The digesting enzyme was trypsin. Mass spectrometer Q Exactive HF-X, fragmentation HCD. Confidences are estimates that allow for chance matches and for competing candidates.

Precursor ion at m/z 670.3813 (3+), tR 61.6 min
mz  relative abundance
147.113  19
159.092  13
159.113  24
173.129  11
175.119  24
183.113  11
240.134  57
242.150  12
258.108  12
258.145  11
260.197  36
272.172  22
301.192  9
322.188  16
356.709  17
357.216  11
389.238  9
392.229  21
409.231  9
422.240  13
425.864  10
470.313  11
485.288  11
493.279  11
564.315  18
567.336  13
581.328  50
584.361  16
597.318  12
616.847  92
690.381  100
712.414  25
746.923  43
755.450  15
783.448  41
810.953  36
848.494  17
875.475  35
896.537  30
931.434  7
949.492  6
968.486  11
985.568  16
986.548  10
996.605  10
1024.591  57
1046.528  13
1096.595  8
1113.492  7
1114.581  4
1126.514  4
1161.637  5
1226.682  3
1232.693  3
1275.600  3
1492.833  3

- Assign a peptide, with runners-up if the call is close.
  RISINQALQHAFIQEKI
Chance of being right: 99%

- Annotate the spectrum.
  b12++ 690.381 | b11++ 616.847 | b9 1024.591 | internal EK-H2O 240.134 | b10++ 581.328 | b13++ 746.923 | b7 783.448 | y2 260.197 | b14++ 810.953 | b15++ 875.475 | b8 896.537 | b6 712.414 | b7++ 392.229 | y7 848.494 | b6++ 356.709 | b5 584.361 | a7 755.450 | internal LQ 242.150 | internal QE 258.108 | internal EK 258.145 | b4 470.313 | y8++ 493.279 | y3 389.238 | y9-NH3 1096.595 | b10 1161.637 | b11 1232.693 | y10 1226.682 | b13 1492.833

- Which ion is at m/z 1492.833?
  m/z 1492.833 corresponds to b13, i.e. the first 13 residues (RISINQALQHAFI), charge 1+.